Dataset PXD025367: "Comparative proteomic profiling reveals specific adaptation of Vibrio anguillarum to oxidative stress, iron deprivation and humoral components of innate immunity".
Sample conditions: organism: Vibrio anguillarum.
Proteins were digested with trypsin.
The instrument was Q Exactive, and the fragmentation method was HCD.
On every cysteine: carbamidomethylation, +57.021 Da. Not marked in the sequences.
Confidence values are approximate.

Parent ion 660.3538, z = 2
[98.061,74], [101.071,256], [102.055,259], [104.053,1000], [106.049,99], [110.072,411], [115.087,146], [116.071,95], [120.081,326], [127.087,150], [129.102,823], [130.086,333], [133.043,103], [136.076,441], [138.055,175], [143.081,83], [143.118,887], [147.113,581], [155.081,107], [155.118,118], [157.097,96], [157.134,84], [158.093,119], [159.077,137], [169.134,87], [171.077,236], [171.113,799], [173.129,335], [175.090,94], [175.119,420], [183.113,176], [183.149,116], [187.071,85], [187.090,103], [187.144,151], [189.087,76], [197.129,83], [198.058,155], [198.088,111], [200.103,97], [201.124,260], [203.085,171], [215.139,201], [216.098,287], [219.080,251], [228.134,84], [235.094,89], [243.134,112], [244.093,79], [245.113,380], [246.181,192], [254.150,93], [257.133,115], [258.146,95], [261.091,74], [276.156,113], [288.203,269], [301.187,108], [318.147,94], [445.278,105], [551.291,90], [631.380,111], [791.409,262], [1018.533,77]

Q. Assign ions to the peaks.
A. y(1) at 175.119; y(2) at 288.203; y(5) at 631.380; y(6) at 791.409; y(9) at 1018.533; b(2) at 201.124; y(1)-NH3 at 158.093; y(10)-H2O(2+) at 551.291; b(2)-H2O at 183.113; a(2) at 173.129; immonium E at 102.055; immonium C(cam) at 133.043

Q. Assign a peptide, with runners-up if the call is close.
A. ISTGGICTLEIR
Estimated confidence: 99%

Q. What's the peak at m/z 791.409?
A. For m/z 791.409, the assignment is y(6): the last 6 residues (CTLEIR), charge 1+.

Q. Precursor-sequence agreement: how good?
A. Against the calculated m/z of 660.3530, the error is +1.2 ppm.